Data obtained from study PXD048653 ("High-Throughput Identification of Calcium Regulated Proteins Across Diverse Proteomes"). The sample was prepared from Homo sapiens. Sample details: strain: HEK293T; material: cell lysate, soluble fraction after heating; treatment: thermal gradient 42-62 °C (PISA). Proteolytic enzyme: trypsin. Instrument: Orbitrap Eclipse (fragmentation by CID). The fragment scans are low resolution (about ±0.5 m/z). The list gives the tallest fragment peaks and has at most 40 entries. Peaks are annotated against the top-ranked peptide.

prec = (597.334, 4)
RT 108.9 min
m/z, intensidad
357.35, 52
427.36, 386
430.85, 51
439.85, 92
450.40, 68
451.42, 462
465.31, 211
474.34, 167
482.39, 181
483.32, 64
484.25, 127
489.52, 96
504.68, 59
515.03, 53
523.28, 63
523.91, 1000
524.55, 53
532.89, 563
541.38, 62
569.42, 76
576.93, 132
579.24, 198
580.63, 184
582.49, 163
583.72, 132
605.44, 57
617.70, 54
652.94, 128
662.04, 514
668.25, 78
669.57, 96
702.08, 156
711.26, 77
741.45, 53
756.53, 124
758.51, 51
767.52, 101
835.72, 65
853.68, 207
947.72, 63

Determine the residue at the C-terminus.
K = lysine.

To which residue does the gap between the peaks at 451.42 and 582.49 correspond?
Gap of 131.07 observed, consistent with residue mass 131.04 for methionine (M).

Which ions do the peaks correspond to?
427.36: y(5)(2+) | 439.85: b(6)(2+) | 451.42: y(1) | 489.52: b(2) | 532.89: b(8)(2+) | 541.38: y(7)(2+) | 576.93: y(8)(2+) | 580.63: b(9)-18(2+) | 582.49: y(2) | 605.44: y(9)(2+) | 662.04: y(10)(2+) | 669.57: y(3) | 702.08: b(12)-18(2+) | 756.53: y(4) | 758.51: b(13)-18(2+) | 767.52: b(13)(2+) | 853.68: y(5) | 947.72: b(7)-18

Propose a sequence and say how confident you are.
[+304.2071]-LASTNSSVLGADLPSSMK[+304.2071] - 99%

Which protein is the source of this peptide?
Treacle protein (TCOF1, Q13428), residues 105 to 122.

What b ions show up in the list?
b2, b6, b8 and b13.